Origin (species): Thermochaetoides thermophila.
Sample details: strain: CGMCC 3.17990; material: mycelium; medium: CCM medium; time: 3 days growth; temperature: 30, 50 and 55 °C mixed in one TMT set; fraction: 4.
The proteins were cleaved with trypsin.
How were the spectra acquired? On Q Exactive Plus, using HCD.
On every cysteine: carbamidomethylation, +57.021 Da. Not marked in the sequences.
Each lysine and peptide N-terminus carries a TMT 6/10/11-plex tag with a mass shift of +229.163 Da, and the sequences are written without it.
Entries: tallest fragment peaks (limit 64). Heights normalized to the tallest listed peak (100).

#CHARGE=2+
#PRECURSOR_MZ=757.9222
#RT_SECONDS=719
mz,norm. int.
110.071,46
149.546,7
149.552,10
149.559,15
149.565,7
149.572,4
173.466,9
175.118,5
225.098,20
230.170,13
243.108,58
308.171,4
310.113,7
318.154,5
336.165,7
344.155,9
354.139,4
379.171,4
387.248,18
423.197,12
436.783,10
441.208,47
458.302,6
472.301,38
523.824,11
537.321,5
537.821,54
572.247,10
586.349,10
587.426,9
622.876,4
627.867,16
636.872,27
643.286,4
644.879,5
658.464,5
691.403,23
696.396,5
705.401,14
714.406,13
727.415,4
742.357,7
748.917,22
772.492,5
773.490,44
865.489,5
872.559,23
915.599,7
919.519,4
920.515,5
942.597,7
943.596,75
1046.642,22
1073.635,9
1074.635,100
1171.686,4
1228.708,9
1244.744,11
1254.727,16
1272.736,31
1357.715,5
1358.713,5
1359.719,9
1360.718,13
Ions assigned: y2 +HS (243.11), y3 +T (344.16), y4 +P (441.21), y5 +M (572.25), y6 +A (643.29), y7 +V (742.36), b1 +K (587.43), b2 +A (658.46), b3 +D (773.49), b4 +V (872.56), b5 +A (943.60), b5(2+) (472.30), b6 +M (1074.64), b6(2+) (537.82), b7 +P (1171.69), b7(2+) (586.35), b8 +T (1272.74), b8(2+) (636.87), b9(2+) +H (705.40), y2-18 (225.10), y4-18 (423.20), b8-18 (1254.73), b8-18(2+) (627.87), b9-18(2+) (696.40), a5 (915.60), a6 (1046.64), a8 (1244.74), parent-18(2+) (748.92), internal PTH-18 (318.15), internal PTH (336.17), immonium H (110.07), cleaved tag (230.17)
Leading candidate: KADVAMPTHS (confident)
Modifications: only the fixed ones
Formula: C60[13C]8H113N15[15N]2O19S
Calculated mass: 1513.8328 Da
Share of listed intensity explained: 75%
Backbone bonds with an ion: 9 of 9
Protein: methylmalonate-semialdehyde dehydrogenase (CoA acylating) (CTHT_0053600, G0SBH5)
Organism: Chaetomium thermophilum
Precursor neutral mass: 1513.830 Da
Order taken from the database: none